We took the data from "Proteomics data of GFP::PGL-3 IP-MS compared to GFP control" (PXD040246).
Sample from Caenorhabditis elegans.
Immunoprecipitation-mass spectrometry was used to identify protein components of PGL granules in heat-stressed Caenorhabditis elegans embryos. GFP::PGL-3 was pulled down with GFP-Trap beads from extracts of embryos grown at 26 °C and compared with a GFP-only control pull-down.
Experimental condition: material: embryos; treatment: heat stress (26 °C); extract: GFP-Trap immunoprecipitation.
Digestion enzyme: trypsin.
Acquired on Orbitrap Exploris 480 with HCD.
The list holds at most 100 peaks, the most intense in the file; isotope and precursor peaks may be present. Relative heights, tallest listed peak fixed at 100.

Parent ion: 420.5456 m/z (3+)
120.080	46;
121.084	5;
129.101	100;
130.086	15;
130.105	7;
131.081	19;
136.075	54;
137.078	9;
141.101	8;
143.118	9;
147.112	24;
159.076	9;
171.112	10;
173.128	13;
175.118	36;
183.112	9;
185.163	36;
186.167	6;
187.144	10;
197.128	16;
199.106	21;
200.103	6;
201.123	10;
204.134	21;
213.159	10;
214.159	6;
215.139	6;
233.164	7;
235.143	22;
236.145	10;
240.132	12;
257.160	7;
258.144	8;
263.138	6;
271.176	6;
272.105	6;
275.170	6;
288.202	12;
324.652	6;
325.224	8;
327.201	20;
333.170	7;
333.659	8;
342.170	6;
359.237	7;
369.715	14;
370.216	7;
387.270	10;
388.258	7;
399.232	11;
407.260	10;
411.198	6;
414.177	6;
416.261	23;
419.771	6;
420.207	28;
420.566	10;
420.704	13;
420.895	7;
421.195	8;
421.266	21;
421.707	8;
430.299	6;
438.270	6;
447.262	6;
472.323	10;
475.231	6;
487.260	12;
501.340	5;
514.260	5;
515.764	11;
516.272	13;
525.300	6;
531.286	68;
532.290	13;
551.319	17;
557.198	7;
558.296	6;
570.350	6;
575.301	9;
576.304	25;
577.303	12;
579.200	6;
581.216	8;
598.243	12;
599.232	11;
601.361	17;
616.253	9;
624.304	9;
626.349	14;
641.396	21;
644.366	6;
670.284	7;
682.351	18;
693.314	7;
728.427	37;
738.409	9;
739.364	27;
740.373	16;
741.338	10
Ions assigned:
y1: 175.12
y2: 288.20
y3: 416.26
y4: 531.29
y5: 644.37
b2: 257.16
b5: 616.25
y2-NH3: 271.18
y3-NH3: 399.23
y4-NH3: 514.26
b2-NH3: 240.13
b2-H2O++: 120.08
b5-H2O: 598.24
b5-NH3: 599.23
y4 M+1: 532.29
Interpretation: QKDDEIDQLR - 99%
PTMs: none; Elemental formula: C51H86N16O21; Calculated mass: 1258.6153 Da; Matched intensity: 20%; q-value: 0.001; Organism: Caenorhabditis elegans; Order not fixed by the main ion series: Q1-K2, D3-E5